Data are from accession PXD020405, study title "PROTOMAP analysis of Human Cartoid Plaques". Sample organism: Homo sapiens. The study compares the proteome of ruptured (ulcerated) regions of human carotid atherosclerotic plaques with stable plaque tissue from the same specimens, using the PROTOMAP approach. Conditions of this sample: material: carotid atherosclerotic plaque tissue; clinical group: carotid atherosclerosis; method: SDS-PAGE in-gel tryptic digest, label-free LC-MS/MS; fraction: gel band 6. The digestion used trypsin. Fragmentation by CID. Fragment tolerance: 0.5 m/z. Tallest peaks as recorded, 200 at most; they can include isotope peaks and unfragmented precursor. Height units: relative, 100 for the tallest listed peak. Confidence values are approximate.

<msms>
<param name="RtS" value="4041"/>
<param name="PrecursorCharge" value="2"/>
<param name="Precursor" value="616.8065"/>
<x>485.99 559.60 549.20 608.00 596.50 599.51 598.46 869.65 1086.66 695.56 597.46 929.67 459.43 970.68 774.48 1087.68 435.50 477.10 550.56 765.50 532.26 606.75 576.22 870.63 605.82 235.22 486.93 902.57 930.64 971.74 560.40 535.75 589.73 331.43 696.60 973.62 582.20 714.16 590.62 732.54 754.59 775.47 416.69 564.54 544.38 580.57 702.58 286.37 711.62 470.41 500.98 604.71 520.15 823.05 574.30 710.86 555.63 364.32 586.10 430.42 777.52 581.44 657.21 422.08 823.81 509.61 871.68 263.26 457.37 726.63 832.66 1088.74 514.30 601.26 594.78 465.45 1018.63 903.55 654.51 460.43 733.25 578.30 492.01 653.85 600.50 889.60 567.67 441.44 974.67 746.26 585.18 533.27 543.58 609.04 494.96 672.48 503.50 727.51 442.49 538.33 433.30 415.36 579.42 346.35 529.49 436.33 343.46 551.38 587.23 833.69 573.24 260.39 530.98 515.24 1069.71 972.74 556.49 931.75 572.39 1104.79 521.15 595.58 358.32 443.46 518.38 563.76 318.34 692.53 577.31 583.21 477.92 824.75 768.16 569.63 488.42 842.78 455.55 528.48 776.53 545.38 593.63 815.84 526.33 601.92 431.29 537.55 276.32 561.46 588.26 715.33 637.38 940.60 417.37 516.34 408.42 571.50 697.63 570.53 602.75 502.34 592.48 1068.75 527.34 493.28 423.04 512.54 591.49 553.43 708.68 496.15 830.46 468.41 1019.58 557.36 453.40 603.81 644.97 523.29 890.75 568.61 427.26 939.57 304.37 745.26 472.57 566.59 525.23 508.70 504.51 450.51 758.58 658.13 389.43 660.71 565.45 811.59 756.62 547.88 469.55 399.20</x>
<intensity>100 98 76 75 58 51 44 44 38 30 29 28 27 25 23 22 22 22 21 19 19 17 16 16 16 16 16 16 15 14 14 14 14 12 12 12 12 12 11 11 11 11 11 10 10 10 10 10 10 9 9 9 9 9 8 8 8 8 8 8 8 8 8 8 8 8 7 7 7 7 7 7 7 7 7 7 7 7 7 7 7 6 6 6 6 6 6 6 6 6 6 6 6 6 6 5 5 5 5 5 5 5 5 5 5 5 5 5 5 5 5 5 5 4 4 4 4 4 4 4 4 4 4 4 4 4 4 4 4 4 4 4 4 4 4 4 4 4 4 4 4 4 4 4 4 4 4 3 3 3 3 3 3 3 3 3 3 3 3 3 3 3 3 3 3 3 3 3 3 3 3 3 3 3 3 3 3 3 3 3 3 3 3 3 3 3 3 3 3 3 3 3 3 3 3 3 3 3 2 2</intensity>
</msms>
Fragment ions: 260.39 (y2 +LK) | 331.43 (y3 +A) | 459.43 (y4 +Q) | 596.50 (y5 +H) | 695.56 (y6 +V) | 869.65 (y7 +C[Propionamide]) | 435.50 (y7(2+)) | 970.68 (y8 +T) | 485.99 (y8(2+)) | 559.60 (y9(2+) +F) | 263.26 (b2 +DF) | 364.32 (b3 +T) | 538.33 (b4 +C[Propionamide]) | 637.38 (b5 +V) | 774.48 (b6 +H) | 902.57 (b7 +Q) | 973.62 (b8 +A) | 1086.66 (b9 +L) | 235.22 (a2) | 608.00 (prec-H2O(2+)) | 460.43 (y4 13C) | 597.46 (y5 13C) | 696.60 (y6 13C) | 775.47 (b6 13C) | 870.63 (y7 13C) | 903.55 (b7 13C) | 971.74 (y8 13C) | 974.67 (b8 13C) | 1087.68 (b9 13C)
Proposed sequence: DFTC[Propionamide]VHQALK
P(correct): 90%
Could also be: none close
Modified residues: propionamide on C4 | Theoretical neutral mass: 1231.6019 Da | Bonds covered: 9 of 9 | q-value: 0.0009 | Protein: Plasma protease C1 inhibitor (SERPING1, P05155) | Species: Homo sapiens | Stretches of unproven order: none